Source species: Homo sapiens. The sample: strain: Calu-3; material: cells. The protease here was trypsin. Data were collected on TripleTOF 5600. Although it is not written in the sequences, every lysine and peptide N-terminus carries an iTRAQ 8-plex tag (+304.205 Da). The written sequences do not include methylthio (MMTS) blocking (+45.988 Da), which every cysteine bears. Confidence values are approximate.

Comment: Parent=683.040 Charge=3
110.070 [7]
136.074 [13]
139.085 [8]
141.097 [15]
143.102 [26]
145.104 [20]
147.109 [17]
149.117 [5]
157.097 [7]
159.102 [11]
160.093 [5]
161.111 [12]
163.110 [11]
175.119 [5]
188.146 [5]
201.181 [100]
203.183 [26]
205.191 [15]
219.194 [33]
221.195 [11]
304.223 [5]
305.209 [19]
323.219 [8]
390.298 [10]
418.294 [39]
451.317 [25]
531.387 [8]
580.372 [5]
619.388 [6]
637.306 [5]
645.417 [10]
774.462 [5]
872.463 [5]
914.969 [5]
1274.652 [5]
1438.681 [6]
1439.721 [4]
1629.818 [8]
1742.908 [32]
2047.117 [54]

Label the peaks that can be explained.
- 2047.117: p
- 418.294: b1
- 451.317: y1
- 305.209: intact tag
- 136.074: imm(Y)
- 645.417: b3
- 390.298: a1
- 1629.818: y10
- 531.387: b2
- 774.462: b4

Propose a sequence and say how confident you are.
ILNEMRDQYEK
ID confidence: 99%

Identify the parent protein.
Keratin, type I cytoskeletal 14 (KRT14, P02533), residues 283 to 293; number of other genes with the same peptide: 1.

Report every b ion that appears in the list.
b1, b2, b3 and b4.